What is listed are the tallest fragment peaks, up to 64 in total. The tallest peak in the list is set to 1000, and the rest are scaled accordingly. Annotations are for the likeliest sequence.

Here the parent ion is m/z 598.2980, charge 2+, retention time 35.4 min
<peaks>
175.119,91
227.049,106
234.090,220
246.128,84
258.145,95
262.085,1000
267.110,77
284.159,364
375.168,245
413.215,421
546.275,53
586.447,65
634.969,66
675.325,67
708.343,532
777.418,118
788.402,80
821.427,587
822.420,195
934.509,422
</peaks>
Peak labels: y3 at 413.215; y6 at 708.343; y7 at 821.427; y8 at 934.509; b2 at 262.085; b3 at 375.168; y2-H2O at 258.145; a2 at 234.090; int HE at 267.110
Best candidate: TC(+57.02)ILGTHHEK
Confidence: high
Mods: carbamidomethylation on C2; Precursor error: -0.1 ppm; Backbone bonds with an ion: 4 of 9; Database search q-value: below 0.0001; Species: Homo sapiens; Observed mass: 1194.581 Da; Order not fixed by the main ion series: T1-C2, G5-H7, H8-K10

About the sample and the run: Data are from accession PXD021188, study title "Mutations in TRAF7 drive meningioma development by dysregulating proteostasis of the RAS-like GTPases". Sample origin: Homo sapiens. Sample details: material: primary meningeal cells; extract: tryptic digest, total proteome. Proteolysis: trypsin. The instrument was Q Exactive HF.